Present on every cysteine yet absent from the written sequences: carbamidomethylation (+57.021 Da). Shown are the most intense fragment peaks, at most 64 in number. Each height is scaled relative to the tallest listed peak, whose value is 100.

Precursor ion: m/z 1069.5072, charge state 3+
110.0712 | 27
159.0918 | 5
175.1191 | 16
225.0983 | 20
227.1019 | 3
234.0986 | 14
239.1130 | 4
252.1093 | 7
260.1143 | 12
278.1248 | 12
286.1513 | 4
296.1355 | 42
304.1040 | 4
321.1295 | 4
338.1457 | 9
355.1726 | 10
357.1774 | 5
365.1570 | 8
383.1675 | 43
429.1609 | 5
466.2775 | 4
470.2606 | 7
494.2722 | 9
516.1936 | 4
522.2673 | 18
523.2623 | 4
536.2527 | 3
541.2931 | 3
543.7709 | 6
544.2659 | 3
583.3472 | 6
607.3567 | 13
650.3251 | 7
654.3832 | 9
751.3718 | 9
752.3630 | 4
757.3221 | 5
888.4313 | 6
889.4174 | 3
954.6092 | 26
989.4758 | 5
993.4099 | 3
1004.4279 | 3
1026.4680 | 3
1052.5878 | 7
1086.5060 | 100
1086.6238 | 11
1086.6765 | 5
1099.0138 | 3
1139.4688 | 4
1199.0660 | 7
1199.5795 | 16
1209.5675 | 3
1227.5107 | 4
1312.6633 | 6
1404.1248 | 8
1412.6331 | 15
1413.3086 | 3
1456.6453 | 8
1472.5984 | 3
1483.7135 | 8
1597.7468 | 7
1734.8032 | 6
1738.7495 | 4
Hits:
1. GTHSPESDSIQWFHNGNLIPTHTQPSYR (confidence 0.90)
Chemical formula: C141H204N42O45
Calculated monoisotopic mass: 3205.4966 Da
Peaks accounted for: {"175.12": "y1", "522.27": "y4", "650.33": "y5", "751.37": "y6", "888.43": "y7", "989.48": "y8", "543.77": "y9++", "296.14": "b3", "383.17": "b4", "278.12": "b3-H2O", "365.16": "b4-H2O", "355.17": "a4", "429.16": "int PESD", "516.19": "int PESDS", "110.07": "immonium H", "159.09": "immonium W"}

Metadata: Source organism: Homo sapiens. Recorded for this sample: clinical group: histologically normal; time: fetal; material: placenta; extract: basic reversed-phase peptide fractionation; method: basic reversed-phase fractionation, LTQ Orbitrap Elite; fraction: 14. Cleavage enzyme: trypsin. Dissociation method: HCD.